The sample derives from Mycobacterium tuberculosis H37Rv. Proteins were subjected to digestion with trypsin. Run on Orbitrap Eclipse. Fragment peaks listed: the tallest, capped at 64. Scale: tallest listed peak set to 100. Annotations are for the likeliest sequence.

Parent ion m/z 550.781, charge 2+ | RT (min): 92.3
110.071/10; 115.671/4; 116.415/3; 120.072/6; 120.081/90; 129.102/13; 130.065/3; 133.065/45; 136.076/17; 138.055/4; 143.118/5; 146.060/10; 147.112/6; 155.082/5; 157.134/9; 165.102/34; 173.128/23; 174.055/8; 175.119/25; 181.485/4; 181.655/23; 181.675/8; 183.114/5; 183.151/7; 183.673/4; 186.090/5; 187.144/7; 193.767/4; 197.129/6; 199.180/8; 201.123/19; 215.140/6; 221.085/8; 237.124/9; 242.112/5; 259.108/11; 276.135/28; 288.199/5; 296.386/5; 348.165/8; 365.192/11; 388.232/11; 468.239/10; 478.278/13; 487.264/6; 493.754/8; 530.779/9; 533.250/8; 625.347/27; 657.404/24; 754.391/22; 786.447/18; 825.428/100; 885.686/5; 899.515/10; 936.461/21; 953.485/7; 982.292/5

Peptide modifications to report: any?
Yes. Present: oxidation to kynurenine on W7.

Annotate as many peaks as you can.
175.119 (y1), 365.192 (y2), 478.278 (y3), 625.347 (y4), 754.391 (y5), 825.428 (y6), 953.485 (y7), 276.135 (b2), 348.165 (y2-NH3), 936.461 (y7-NH3), 468.239 (y7-H2O(2+)), 259.108 (b2-NH3), 120.081 (immonium F)

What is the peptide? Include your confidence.
FQAEFLW(+3.99)R (confidence 90%)

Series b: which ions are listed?
b2.